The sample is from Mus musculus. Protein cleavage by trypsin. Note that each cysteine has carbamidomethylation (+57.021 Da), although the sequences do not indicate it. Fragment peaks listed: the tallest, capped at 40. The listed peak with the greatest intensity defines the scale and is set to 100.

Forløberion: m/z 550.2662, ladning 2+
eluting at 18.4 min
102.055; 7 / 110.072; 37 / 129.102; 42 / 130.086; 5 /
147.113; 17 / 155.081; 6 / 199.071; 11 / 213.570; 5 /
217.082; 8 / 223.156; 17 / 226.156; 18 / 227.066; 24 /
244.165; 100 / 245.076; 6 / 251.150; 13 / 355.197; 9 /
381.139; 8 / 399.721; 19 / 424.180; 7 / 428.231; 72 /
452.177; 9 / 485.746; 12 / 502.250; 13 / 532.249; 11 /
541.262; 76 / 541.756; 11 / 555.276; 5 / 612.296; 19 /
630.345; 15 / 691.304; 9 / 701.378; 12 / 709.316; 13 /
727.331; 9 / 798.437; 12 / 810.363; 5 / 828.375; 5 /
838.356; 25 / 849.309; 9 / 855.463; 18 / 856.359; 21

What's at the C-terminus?
Lysine, symbol K.

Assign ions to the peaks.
[(147.113, "y1"), (244.165, "y2"), (502.250, "y4"), (630.345, "y5"), (701.378, "y6"), (798.437, "y7"), (399.721, "y7²⁺"), (855.463, "y8"), (428.231, "y8²⁺"), (485.746, "y9²⁺"), (245.076, "b2"), (727.331, "b7"), (856.359, "b8"), (129.102, "y1-H2O"), (130.086, "y1-NH3"), (226.156, "y2-H2O"), (355.197, "y3-H2O"), (227.066, "b2-H2O"), (381.139, "b4-H2O"), (452.177, "b5-H2O"), (709.316, "b7-H2O"), (838.356, "b8-H2O"), (102.055, "a1"), (217.082, "a2"), (828.375, "a8"), (541.262, "precursor-H2O²⁺"), (541.756, "precursor-NH3²⁺"), (155.081, "int(GP)"), (555.276, "int(PAKEE)")]

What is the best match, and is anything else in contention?
EDGPAKEEPK
Reliability: 99%

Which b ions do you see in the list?
b2, b7 and b8.

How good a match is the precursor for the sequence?
Error -1.3 ppm vs. calculated m/z 550.2669.